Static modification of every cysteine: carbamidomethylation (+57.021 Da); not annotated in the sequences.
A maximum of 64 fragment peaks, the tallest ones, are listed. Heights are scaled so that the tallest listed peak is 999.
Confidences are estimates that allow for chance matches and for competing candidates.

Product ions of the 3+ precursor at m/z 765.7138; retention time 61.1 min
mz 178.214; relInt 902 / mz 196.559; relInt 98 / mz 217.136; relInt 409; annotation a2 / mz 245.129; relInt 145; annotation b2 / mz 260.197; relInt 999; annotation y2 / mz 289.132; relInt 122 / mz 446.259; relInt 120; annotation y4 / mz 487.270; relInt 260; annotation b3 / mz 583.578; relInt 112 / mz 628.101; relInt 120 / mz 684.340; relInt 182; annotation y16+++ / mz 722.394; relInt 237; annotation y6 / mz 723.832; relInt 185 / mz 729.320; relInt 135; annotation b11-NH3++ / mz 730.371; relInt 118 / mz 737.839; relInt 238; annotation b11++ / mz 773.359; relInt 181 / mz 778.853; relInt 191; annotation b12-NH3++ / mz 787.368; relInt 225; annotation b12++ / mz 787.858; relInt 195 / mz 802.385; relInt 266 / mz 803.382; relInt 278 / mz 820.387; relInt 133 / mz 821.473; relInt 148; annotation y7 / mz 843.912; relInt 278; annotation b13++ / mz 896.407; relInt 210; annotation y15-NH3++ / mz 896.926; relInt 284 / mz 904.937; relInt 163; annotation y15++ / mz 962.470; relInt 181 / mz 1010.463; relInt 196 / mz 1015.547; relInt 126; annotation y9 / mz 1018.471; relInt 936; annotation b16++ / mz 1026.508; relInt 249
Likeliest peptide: MLK(gg)DKFNECGHVLYADIK (probable)
Modifications: a diglycine remnant of ubiquitin on K3; Elemental formula: C101H159N27O30S2; Theoretical neutral mass: 2294.1188 Da; Precursor mass error: +0.4 ppm; Share of listed intensity explained: 58%; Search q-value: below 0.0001; From protein: Heterogeneous nuclear ribonucleoprotein M (HNRNPM, P52272); Residues: 668-685; Taxon: Homo sapiens; Observed mass: 2294.120 Da; Order not shown by the fragments: M1-L2, D4-C9, G10-H11, A15-D16, I17-K18

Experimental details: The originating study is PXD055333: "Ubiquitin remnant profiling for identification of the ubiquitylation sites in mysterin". Material from Homo sapiens was analysed. The digesting enzyme was trypsin. The spectra come from Orbitrap Fusion Lumos, and fragmentation was by HCD.